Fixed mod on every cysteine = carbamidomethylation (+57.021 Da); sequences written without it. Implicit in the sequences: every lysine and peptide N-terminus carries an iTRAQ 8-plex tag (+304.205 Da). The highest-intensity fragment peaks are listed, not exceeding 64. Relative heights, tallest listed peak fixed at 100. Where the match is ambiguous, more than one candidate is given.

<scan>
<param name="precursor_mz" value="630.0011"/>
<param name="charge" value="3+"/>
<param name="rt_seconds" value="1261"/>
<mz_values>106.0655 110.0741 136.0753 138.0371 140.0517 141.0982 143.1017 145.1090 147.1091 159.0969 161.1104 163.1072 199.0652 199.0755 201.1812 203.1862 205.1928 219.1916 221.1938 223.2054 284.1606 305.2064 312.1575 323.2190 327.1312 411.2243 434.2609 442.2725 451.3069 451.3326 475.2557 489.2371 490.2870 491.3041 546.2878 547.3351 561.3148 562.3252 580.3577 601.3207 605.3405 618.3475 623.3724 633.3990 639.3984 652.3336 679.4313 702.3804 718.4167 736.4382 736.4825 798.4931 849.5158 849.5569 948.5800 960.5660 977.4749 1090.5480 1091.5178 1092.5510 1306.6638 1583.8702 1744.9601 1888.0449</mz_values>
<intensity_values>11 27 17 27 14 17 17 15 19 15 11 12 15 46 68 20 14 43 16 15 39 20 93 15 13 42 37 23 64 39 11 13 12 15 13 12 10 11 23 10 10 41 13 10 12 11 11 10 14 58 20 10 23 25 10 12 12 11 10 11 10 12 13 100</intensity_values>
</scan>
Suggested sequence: HLLEPDNLPWHGR (probable)
PTMs: only the fixed ones | Share of listed intensity explained: 7% | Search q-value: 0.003 | Neutral mass: 1886.981 Da
Peak annotations:
110.0741	imm(H)
442.2725	b1
489.2371	y8-NH3^2
652.3336	y5
977.4749	y8-NH3
1091.5178	y9

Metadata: The sample was taken from Arachis hypogaea. Experimental condition: run type: fraction series; material: shell; extract: high-pH reversed-phase peptide fraction; itraq channels: mixed treatment conditions. Proteins were cut into peptides with trypsin. The measurements were made on TripleTOF 5600.